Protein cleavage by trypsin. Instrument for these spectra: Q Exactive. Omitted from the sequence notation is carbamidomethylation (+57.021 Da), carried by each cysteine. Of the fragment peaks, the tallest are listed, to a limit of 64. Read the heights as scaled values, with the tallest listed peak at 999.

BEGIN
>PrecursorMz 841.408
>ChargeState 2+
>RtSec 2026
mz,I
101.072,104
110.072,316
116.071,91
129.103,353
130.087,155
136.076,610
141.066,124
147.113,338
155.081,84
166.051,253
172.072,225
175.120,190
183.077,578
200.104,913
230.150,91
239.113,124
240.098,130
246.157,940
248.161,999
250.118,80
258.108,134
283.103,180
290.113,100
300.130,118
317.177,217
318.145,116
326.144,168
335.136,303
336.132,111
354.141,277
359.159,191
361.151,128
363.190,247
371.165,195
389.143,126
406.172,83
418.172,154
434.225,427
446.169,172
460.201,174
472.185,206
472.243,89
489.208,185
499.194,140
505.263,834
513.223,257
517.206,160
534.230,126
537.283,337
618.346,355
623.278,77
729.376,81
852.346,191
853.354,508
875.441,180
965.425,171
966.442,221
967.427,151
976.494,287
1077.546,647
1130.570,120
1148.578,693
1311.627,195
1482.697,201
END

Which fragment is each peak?
Q immonium at 101.072, y1-H2O at 129.103, y1-NH3 at 130.087, Y immonium at 136.076, y1 at 147.113, int GN at 172.072, b2-NH3 at 183.077, b2 at 200.104, y2-H2O at 230.150, b3-H2O at 239.113, b3-NH3 at 240.098, y2 at 248.161, int EQ at 258.108, int QGN at 300.130, int GNY at 335.136, b4-NH3 at 354.141, int TEQ at 359.159, y3 at 363.190, b4 at 371.165, int GNYA at 406.172, y4 at 434.225, int TTEQ at 460.201, int TEQI at 472.243, y5 at 505.263, b5-NH3 at 517.206, b5 at 534.230, y6 at 618.346, y7-NH3 at 729.376, y8 at 875.441, y9 at 976.494, y10 at 1077.546, y11-H2O at 1130.570, y11 at 1148.578, y12 at 1311.627, y14 at 1482.697

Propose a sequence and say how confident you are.
AQGNYATTEQIAADTK [99%]

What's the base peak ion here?
m/z 248.161 is assigned as y2, that is, the last 2 residues (TK), charge 1+.

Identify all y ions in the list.
y1, y2, y3, y4, y5, y6, y8, y9, y10, y11, y12 and y14.

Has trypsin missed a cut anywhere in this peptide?
Missed cleavages: none.